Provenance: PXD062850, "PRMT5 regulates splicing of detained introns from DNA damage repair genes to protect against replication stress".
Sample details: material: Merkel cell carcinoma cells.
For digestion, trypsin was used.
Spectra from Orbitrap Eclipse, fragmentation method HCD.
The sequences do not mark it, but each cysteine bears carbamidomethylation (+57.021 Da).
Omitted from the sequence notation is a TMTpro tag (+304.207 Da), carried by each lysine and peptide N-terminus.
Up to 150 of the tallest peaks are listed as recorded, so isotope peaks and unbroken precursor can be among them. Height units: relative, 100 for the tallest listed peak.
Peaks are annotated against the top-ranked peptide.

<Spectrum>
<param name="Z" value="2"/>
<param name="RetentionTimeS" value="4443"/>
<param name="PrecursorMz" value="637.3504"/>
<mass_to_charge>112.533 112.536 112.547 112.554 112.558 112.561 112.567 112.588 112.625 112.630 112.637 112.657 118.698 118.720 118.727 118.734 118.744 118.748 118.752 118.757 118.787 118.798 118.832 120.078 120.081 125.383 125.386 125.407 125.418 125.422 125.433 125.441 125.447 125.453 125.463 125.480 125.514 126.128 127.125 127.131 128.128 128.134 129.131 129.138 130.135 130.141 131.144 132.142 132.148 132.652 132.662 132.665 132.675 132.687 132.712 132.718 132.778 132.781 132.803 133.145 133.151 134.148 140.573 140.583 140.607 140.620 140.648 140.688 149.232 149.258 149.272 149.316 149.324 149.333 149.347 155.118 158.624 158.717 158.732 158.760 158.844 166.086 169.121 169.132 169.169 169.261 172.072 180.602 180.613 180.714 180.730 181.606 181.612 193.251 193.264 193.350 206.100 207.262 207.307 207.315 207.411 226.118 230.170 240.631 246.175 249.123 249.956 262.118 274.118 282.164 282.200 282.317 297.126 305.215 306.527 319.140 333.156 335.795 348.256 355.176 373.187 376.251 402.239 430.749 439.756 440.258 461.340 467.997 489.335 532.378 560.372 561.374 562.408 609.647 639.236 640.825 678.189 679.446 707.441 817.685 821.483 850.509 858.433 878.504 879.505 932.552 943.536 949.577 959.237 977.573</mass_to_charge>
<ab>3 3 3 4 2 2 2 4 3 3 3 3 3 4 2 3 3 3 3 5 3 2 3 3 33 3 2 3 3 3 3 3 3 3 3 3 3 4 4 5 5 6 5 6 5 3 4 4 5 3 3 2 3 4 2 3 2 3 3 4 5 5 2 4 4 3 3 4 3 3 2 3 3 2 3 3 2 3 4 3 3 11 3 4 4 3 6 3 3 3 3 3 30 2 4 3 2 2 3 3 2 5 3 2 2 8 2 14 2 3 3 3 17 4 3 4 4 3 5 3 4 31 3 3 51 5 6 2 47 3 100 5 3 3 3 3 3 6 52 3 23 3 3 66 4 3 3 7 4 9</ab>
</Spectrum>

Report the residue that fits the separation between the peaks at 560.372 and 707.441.
gap=147.069; residue=phenylalanine (F); residue mass=147.068

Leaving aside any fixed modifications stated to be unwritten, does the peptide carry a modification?
Negative.

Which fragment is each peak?
560.372 b3+, 878.504 b6+, 707.441 b4+, 489.335 b2+, 120.081 F immonium, 376.251 b1+, 821.483 b5+, 297.126 y2+, 262.118 internal-FN, 166.086 y1+, 977.573 b7+, 949.577 a7+, 129.138 reporter, 461.340 a2+, 679.446 a4+, 128.134 reporter, 172.072 internal-NG, 127.131 reporter, 132.148 reporter, 561.374 b3+ isotope, 133.151 reporter, 129.131 reporter, 130.135 reporter, 348.256 a1+, 128.128 reporter, 134.148 reporter, 879.505 b6+ isotope, 132.142 reporter, 131.144 reporter, 133.145 reporter, 305.215 intact tag, 333.156 internal-AFN, 126.128 reporter, 127.125 reporter, 319.140 internal-FNG, 130.141 reporter, 850.509 a6+, 532.378 a3+

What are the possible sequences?
ALAFNGVMF
Est. probability: 99%
Competing matches: none close

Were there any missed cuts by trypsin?
Zero missed sites.

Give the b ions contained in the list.
b1, b2, b3, b4, b5, b6 and b7.

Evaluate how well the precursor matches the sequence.
Theory gives m/z 637.3503; the error is then +0.1 ppm.

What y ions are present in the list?
y1 and y2.